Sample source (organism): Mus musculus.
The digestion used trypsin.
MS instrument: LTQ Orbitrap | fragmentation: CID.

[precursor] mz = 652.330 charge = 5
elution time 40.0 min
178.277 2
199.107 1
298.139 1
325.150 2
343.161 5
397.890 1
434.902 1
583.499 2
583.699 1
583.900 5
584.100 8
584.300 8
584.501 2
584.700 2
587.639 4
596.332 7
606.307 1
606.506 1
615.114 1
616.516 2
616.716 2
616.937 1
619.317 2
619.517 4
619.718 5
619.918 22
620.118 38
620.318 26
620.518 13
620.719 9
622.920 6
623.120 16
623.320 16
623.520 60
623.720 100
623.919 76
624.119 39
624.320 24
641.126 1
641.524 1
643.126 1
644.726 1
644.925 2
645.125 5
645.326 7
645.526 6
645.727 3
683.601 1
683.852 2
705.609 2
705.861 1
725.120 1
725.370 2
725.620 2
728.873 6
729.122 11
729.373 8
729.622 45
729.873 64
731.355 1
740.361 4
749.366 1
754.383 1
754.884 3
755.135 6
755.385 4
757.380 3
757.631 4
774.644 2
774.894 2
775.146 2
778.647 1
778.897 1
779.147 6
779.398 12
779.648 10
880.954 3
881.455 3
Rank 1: GSPTPSGTRPTTGQATPQSQQ(+0.98)PPKPPEQSRR
Assignment confidence: 0.10
Close rivals: GSPTPSGTRPTTGQATPQSQ(+0.98)QPPKPPEQSRR (0.10); GSPTPSGTRPTTGQATPQ(+0.98)SQQPPKPPEQSRR (0.10)
Fragment matches (first sequence): {"b4-H2O": 325.150, "b4": 343.161, "y10^3+": 397.890, "y15^3+": 587.639, "y10^2+": 596.332, "y29^5+": 623.520, "y29^5+ isotope": 623.720, "y29^5+ 2nd isotope": 623.919, "y29^5+ 3rd isotope": 624.119, "b16-H2O^2+": 740.361, "b16^2+": 749.366, "y6-NH3": 755.385, "y15^2+": 880.954, "y15^2+ isotope": 881.455}